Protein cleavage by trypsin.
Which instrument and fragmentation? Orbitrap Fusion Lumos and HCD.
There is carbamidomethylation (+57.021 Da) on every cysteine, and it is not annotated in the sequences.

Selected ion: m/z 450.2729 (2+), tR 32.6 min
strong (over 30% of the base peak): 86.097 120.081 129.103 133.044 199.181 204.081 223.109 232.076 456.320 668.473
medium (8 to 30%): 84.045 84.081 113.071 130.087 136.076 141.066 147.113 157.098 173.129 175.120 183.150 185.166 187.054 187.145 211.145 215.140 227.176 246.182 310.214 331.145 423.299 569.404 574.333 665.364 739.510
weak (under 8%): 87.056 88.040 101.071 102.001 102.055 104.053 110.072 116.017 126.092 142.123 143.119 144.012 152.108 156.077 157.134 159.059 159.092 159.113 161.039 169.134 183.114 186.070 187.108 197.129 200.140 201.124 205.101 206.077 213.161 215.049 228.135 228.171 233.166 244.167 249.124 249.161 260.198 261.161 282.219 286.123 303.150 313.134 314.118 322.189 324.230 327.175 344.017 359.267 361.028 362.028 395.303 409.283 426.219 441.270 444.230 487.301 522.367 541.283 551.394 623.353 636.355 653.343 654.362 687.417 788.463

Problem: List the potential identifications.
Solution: CAVLPLVK
Certainty: very high, 99%

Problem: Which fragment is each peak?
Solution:
147.113: y1
246.182: y2
359.267: y3
456.320: y4
569.404: y5
668.473: y6
739.510: y7
232.076: b2
331.145: b3
444.230: b4
541.283: b5
654.362: b6
129.103: y1-H2O
130.087: y1-NH3
228.171: y2-H2O
313.134: b3-H2O
426.219: b4-H2O
636.355: b6-H2O
133.044: a1
204.081: a2
303.150: a3
441.270: precursor-H2O++
183.150: int. LP-CO
185.166: int. VL-CO
211.145: int. LP
213.161: int. VL
310.214: int. VLP
324.230: int. LPL
423.299: int. VLPL
84.081: immonium K-NH3
86.097: immonium L/I

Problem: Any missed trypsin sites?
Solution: The peptide contains none.

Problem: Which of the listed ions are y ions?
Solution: y1, y2, y3, y4, y5, y6 and y7.